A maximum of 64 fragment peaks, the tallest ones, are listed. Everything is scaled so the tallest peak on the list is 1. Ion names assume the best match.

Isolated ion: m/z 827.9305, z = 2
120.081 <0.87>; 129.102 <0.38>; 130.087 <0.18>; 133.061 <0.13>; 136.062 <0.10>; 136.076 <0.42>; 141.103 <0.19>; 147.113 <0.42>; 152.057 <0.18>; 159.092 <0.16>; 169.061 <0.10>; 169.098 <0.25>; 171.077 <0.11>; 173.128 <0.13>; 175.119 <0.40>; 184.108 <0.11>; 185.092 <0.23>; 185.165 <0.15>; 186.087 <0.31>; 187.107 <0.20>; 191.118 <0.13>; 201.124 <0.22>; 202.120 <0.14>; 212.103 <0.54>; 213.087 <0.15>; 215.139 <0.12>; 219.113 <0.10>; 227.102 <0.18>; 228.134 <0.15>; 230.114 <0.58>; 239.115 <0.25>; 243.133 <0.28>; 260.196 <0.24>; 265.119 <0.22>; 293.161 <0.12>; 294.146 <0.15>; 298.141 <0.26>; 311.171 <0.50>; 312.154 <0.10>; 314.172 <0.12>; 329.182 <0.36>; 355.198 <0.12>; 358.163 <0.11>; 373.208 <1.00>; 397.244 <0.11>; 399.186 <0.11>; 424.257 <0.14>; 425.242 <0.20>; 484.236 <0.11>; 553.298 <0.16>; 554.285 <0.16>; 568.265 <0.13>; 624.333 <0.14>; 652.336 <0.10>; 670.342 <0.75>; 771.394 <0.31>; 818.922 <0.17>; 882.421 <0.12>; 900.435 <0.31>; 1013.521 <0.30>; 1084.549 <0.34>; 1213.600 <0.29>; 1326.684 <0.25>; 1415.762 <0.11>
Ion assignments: 129.102 (y1-H2O) | 130.087 (y1-NH3) | 141.103 (int(PA-CO)) | 147.113 (y1) | 169.098 (int(PA)) | 173.128 (int(TV-CO)) | 201.124 (int(TV)) | 202.120 (a2) | 212.103 (b2-H2O) | 213.087 (b2-NH3) | 215.139 (int(IE-CO)) | 227.102 (int(EP)) | 230.114 (b2) | 243.133 (int(IE)) | 298.141 (int(PAE)) | 311.171 (b3-H2O) | 312.154 (b3-NH3) | 314.172 (int(IEA)) | 329.182 (b3) | 355.198 (y3-H2O) | 373.208 (y3) | 399.186 (int(ETPA)) | 424.257 (b4-H2O) | 425.242 (b4-NH3) | 484.236 (y4-H2O) | 553.298 (b5-H2O) | 554.285 (b5-NH3) | 624.333 (b6-H2O) | 652.336 (y6-H2O) | 670.342 (y6) | 771.394 (y7) | 818.922 (parent-H2O++) | 882.421 (y8-H2O) | 900.435 (y8) | 1013.521 (y9) | 1084.549 (y10) | 1213.600 (y11) | 1326.684 (y12)
Likeliest peptide: QTVIEAIETPAEPEK
Confidence in the match: 99%
Formula: C72H119N17O27
Share of listed intensity explained: 66%
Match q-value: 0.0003
From protein: Moesin/ezrin/radixin homolog 1 (frm-1, G5EEG8)
Organism: Caenorhabditis elegans
Residues whose order the peaks leave open: Q1-T2, P10-E12, P13-E14

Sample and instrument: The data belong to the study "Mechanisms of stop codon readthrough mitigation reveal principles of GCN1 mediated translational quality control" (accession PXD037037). Species in the dataset: Caenorhabditis elegans and Homo sapiens. Worm lysates were used for GFP-Trap or UV-crosslinked biotinylated-probe mRNA pull-down. Bound proteins were digested on-bead with the iST kit (trypsin) and measured label-free on a Q Exactive HF. The peptides result from digestion with trypsin. Instrument used: Q Exactive HF. Fragmentation used: HCD.